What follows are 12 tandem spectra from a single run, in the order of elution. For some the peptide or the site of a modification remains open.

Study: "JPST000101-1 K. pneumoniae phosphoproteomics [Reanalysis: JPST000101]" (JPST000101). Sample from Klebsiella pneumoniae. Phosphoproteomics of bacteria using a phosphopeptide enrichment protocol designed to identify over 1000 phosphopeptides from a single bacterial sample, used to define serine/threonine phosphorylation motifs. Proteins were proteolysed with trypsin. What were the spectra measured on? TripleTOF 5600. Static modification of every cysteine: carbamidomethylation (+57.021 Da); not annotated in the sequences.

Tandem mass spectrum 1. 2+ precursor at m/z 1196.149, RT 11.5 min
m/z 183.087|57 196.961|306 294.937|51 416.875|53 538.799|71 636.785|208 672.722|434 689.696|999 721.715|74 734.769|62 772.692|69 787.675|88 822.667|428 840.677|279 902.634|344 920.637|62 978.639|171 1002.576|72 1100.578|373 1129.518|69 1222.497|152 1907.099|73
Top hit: no confident match

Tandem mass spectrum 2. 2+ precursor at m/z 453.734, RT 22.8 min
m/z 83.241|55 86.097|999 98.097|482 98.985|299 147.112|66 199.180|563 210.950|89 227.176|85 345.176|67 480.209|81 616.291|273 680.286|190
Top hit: LIAEAM[Oxidation]DK - 60%
Fragment ions:
m/z 83.241|55 [unknown] 86.097|999 [imm. L/I] 98.097|482 [unknown] 98.985|299 [unknown] 147.112|66 [y1] 199.180|563 [a2] 210.950|89 [unknown] 227.176|85 [b2] 345.176|67 [y3-64] 480.209|81 [y4] 616.291|273 [y6-64] 680.286|190 [y6]

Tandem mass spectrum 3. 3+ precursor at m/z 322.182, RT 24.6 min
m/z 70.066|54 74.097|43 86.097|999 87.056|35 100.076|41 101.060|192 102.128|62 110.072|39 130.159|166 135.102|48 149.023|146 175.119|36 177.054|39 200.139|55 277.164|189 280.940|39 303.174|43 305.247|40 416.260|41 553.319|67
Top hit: NISPHLQR - 70%
Fragment ions:
m/z 70.066|54 [imm. P] 74.097|43 [unknown] 86.097|999 [imm. L/I] 87.056|35 [a1] 100.076|41 [unknown] 101.060|192 [unknown] 102.128|62 [unknown] 110.072|39 [imm. H] 130.159|166 [unknown] 135.102|48 [unknown] 149.023|146 [unknown] 175.119|36 [y1] 177.054|39 [unknown] 200.139|55 [a2] 277.164|189 [y4(2+)] 280.940|39 [unknown] 303.174|43 [y2] 305.247|40 [unknown] 416.260|41 [y3] 553.319|67 [y4]

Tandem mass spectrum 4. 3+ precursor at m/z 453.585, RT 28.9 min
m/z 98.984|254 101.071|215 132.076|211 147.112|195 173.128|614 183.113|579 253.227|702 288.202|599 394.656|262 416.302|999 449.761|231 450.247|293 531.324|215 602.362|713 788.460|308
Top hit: NQTVQSVADIRK - 90%
Modified residues: none
Chemical formula: C56H99N19O20
Calculated mass: 1357.7314 Da
Share of listed intensity explained: 50%
From protein: Thiol:disulfide interchange protein (dsbA, A6TG65)
Fragment ions:
m/z 98.984|254 [unknown] 101.071|215 [imm. Q] 132.076|211 [unknown] 147.112|195 [y1] 173.128|614 [unknown] 183.113|579 [unknown] 253.227|702 [unknown] 288.202|599 [unknown] 394.656|262 [unknown] 416.302|999 [y3] 449.761|231 [y8-18(2+)] 450.247|293 [y8-17(2+)] 531.324|215 [y4] 602.362|713 [y5] 788.460|308 [y7]

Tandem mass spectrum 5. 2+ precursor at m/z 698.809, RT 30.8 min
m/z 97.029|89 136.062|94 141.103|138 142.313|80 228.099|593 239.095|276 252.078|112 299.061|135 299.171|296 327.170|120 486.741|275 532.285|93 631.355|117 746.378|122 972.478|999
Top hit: TGS[Phospho]VPEDVSAQAR - 60%; alternatively T[Phospho]GSVPEDVSAQAR - 30%
Fragment ions under the best match:
m/z 97.029|89 [unknown] 136.062|94 [unknown] 141.103|138 [unknown] 142.313|80 [unknown] 228.099|593 [b3-98] 239.095|276 [unknown] 252.078|112 [unknown] 299.061|135 [unknown] 299.171|296 [unknown] 327.170|120 [b4-98] 486.741|275 [y9(2+)] 532.285|93 [y5] 631.355|117 [y6] 746.378|122 [y7] 972.478|999 [y9]

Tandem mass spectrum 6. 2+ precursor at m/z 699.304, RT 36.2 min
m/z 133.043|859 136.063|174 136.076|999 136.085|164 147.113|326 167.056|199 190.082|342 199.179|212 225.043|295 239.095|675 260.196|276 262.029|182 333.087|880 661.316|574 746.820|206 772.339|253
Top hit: DGCYLQGNDDLK - 90%
Modified residues: only the fixed ones
Chemical formula: C57H88N16O23S
Calculated mass: 1396.5929 Da
Share of listed intensity explained: 63%
Fragment ions:
m/z 133.043|859 [imm. C(cam)] 136.063|174 [unknown] 136.076|999 [imm. Y] 136.085|164 [unknown] 147.113|326 [y1] 167.056|199 [unknown] 190.082|342 [unknown] 199.179|212 [unknown] 225.043|295 [unknown] 239.095|675 [unknown] 260.196|276 [y2] 262.029|182 [unknown] 333.087|880 [b3] 661.316|574 [y6] 746.820|206 [unknown] 772.339|253 [y7-17]

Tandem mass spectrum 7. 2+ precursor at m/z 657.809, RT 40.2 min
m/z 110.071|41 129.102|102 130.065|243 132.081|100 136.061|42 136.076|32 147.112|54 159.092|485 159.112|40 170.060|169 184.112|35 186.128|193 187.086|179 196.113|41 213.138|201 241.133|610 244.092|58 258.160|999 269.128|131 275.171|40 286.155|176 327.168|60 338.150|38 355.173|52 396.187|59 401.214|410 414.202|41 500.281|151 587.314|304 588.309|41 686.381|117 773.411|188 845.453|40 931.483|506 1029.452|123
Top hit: WVSASVSVGS[Phospho]QK - 98%
Modified residues: phosphorylation on S10
Chemical formula: C54H88N15O21P
Calculated mass: 1313.6017 Da
Share of listed intensity explained: 61%
Fragment ions:
m/z 110.071|41 [unknown] 129.102|102 [y1-18] 130.065|243 [unknown] 132.081|100 [unknown] 136.061|42 [unknown] 136.076|32 [unknown] 147.112|54 [y1] 159.092|485 [imm. W] 159.112|40 [unknown] 170.060|169 [unknown] 184.112|35 [unknown] 186.128|193 [unknown] 187.086|179 [unknown] 196.113|41 [unknown] 213.138|201 [unknown] 241.133|610 [unknown] 244.092|58 [unknown] 258.160|999 [a2] 269.128|131 [unknown] 275.171|40 [y2] 286.155|176 [b2] 327.168|60 [unknown] 338.150|38 [unknown] 355.173|52 [b3-18] 396.187|59 [unknown] 401.214|410 [y4-98] 414.202|41 [unknown] 500.281|151 [y5-98] 587.314|304 [y6-98] 588.309|41 [unknown] 686.381|117 [y7-98] 773.411|188 [y8-98] 845.453|40 [unknown] 931.483|506 [y10-98] 1029.452|123 [y10]

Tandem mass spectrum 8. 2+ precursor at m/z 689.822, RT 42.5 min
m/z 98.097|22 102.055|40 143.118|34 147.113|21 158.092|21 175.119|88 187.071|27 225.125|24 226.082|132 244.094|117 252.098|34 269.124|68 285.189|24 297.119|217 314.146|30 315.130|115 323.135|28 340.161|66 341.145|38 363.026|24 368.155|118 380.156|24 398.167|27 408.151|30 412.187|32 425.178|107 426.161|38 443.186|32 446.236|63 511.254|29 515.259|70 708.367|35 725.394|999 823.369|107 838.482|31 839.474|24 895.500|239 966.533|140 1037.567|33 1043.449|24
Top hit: ENAAGIPLS[Phospho]AAER - 99%
Modified residues: phosphorylation on S9
Chemical formula: C54H92N17O23P
Calculated mass: 1377.6290 Da
Share of listed intensity explained: 82%
Fragment ions:
m/z 98.097|22 [unknown] 102.055|40 [a1] 143.118|34 [unknown] 147.113|21 [unknown] 158.092|21 [y1-17] 175.119|88 [y1] 187.071|27 [unknown] 225.125|24 [unknown] 226.082|132 [b2-18] 244.094|117 [b2] 252.098|34 [unknown] 269.124|68 [unknown] 285.189|24 [unknown] 297.119|217 [b3-18] 314.146|30 [int(NAAG)] 315.130|115 [b3] 323.135|28 [unknown] 340.161|66 [unknown] 341.145|38 [unknown] 363.026|24 [unknown] 368.155|118 [b4-18] 380.156|24 [unknown] 398.167|27 [unknown] 408.151|30 [unknown] 412.187|32 [y7(2+)] 425.178|107 [b5-18] 426.161|38 [b5-17] 443.186|32 [b5] 446.236|63 [y4] 511.254|29 [unknown] 515.259|70 [y5-98] 708.367|35 [unknown] 725.394|999 [y7-98] 823.369|107 [y7] 838.482|31 [y8-98] 839.474|24 [unknown] 895.500|239 [y9-98] 966.533|140 [y10-98] 1037.567|33 [y11-98] 1043.449|24 [unknown]

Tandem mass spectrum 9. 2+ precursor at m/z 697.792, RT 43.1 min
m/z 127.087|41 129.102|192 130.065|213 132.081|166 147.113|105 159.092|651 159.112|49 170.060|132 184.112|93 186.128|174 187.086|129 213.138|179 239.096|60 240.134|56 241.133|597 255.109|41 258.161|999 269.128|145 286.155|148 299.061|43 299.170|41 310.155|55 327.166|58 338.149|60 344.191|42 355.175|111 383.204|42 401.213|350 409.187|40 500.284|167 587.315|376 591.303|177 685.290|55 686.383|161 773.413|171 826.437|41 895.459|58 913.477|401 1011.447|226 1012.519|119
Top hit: WVS[Phospho]ASVSVGS[Phospho]QK - 99%
Modified residues: phosphorylation on S3 and phosphorylation on S10
Chemical formula: C54H89N15O24P2
Calculated mass: 1393.5680 Da
Share of listed intensity explained: 54%
Fragment ions:
m/z 127.087|41 [unknown] 129.102|192 [y1-18] 130.065|213 [unknown] 132.081|166 [unknown] 147.113|105 [y1] 159.092|651 [imm. W] 159.112|49 [unknown] 170.060|132 [unknown] 184.112|93 [unknown] 186.128|174 [unknown] 187.086|129 [unknown] 213.138|179 [unknown] 239.096|60 [unknown] 240.134|56 [unknown] 241.133|597 [unknown] 255.109|41 [unknown] 258.161|999 [a2] 269.128|145 [unknown] 286.155|148 [b2] 299.061|43 [unknown] 299.170|41 [unknown] 310.155|55 [unknown] 327.166|58 [unknown] 338.149|60 [unknown] 344.191|42 [y3-98] 355.175|111 [b3-98] 383.204|42 [unknown] 401.213|350 [y4-98] 409.187|40 [unknown] 500.284|167 [y5-98] 587.315|376 [y6-98] 591.303|177 [unknown] 685.290|55 [y6] 686.383|161 [y7-98] 773.413|171 [y8-98] 826.437|41 [unknown] 895.459|58 [unknown] 913.477|401 [unknown] 1011.447|226 [y10-98] 1012.519|119 [unknown]

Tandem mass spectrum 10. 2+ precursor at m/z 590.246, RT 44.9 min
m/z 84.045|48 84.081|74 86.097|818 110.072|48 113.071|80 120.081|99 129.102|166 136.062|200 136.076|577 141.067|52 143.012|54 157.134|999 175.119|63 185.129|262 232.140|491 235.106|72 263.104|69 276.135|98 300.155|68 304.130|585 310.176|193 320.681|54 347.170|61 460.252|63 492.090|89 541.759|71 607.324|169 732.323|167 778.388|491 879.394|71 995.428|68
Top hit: S[Phospho]AYGNFIDGR - 99%
Modified residues: phosphorylation on S1
Chemical formula: C48H71N14O19P
Calculated mass: 1178.4758 Da
Share of listed intensity explained: 55%
Fragment ions:
m/z 84.045|48 [unknown] 84.081|74 [unknown] 86.097|818 [imm. L/I] 110.072|48 [unknown] 113.071|80 [unknown] 120.081|99 [imm. F] 129.102|166 [unknown] 136.062|200 [unknown] 136.076|577 [imm. Y] 141.067|52 [b2-98] 143.012|54 [unknown] 157.134|999 [unknown] 175.119|63 [y1] 185.129|262 [unknown] 232.140|491 [y2] 235.106|72 [int(AY)] 263.104|69 [unknown] 276.135|98 [unknown] 300.155|68 [unknown] 304.130|585 [b3-98] 310.176|193 [unknown] 320.681|54 [unknown] 347.170|61 [y3] 460.252|63 [y4] 492.090|89 [unknown] 541.759|71 [unknown] 607.324|169 [y5] 732.323|167 [unknown] 778.388|491 [y7] 879.394|71 [unknown] 995.428|68 [unknown]

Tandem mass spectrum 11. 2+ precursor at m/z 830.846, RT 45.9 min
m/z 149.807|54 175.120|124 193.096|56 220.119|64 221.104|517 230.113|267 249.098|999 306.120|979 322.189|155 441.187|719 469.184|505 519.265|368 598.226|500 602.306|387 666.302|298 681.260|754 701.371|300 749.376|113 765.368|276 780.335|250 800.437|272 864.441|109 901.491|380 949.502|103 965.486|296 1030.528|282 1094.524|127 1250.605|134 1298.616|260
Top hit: [Gln->pyro-Glu]-QHGYETVVM[Oxidation]GAS[Phospho]FR - 99%
Modified residues: cyclisation to pyroglutamate on the N-terminus, oxidation on M9 and phosphorylation on S12
Chemical formula: C69H102N19O25PS
Calculated mass: 1659.6753 Da
Share of listed intensity explained: 72%
Fragment ions:
m/z 149.807|54 [unknown] 175.120|124 [y1] 193.096|56 [unknown] 220.119|64 [unknown] 221.104|517 [a2] 230.113|267 [unknown] 249.098|999 [b2] 306.120|979 [b3] 322.189|155 [y2] 441.187|719 [a4] 469.184|505 [b4] 519.265|368 [y5-98] 598.226|500 [b5] 602.306|387 [unknown] 666.302|298 [y6-98] 681.260|754 [b6-18] 701.371|300 [unknown] 749.376|113 [unknown] 765.368|276 [y7-98] 780.335|250 [b7-18] 800.437|272 [unknown] 864.441|109 [y8-98] 901.491|380 [unknown] 949.502|103 [unknown] 965.486|296 [y9-98] 1030.528|282 [unknown] 1094.524|127 [y10-98] 1250.605|134 [unknown] 1298.616|260 [unknown]

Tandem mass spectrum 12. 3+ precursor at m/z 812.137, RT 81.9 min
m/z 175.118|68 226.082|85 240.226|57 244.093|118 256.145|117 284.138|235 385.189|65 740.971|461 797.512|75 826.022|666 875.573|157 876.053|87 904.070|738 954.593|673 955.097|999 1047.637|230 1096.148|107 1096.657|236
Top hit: ENPWTGVGIGAAVGLVLGVLLSRR - 90%
Modified residues: none
Chemical formula: C110H184N32O30
Calculated mass: 2433.3856 Da
Share of listed intensity explained: 94%
Fragment ions:
m/z 175.118|68 [y1] 226.082|85 [b2-18] 240.226|57 [unknown] 244.093|118 [b2] 256.145|117 [int(PW-28)] 284.138|235 [int(PW)] 385.189|65 [int(PWT)] 740.971|461 [y15(2+)] 797.512|75 [y16(2+)] 826.022|666 [y17(2+)] 875.573|157 [unknown] 876.053|87 [unknown] 904.070|738 [y19(2+)] 954.593|673 [y20(2+)] 955.097|999 [y20(2+) iso1] 1047.637|230 [y21(2+)] 1096.148|107 [y22(2+)] 1096.657|236 [y22(2+) iso1]